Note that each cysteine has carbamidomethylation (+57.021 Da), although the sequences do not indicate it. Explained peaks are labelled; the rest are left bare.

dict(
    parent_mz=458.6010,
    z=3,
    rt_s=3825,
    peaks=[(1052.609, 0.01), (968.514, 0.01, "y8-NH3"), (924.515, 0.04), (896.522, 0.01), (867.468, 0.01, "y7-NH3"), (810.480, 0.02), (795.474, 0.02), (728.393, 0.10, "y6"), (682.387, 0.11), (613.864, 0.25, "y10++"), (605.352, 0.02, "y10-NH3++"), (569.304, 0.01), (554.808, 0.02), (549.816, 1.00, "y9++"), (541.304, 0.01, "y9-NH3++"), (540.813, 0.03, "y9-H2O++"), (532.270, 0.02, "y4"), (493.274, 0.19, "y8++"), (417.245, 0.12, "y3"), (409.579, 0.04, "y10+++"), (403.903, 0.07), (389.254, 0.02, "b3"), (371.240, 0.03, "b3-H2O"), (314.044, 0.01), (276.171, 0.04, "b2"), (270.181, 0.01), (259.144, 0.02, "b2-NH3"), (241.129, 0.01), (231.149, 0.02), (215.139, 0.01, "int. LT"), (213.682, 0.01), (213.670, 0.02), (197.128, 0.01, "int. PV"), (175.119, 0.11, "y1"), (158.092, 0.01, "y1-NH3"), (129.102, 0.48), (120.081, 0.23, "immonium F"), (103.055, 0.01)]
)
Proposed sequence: FKLTRPVDLER [99%]
Molecular formula: C62H104N18O17
Matched intensity: 71%
Backbone bonds with an ion: 7 of 10
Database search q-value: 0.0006
From protein: Uncharacterized protein (AWC38_SpisGene18493, A0A2B4RHV6)
Residues: 21-31
Species: Stylophora pistillata
Neutral mass: 1372.781 Da
Order taken from the database: T4-R5, P6-V7, L9-E10

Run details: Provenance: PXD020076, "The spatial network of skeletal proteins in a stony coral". Material from Stylophora pistillata was analysed. The digesting enzyme was trypsin. What were the spectra measured on? Q Exactive HF.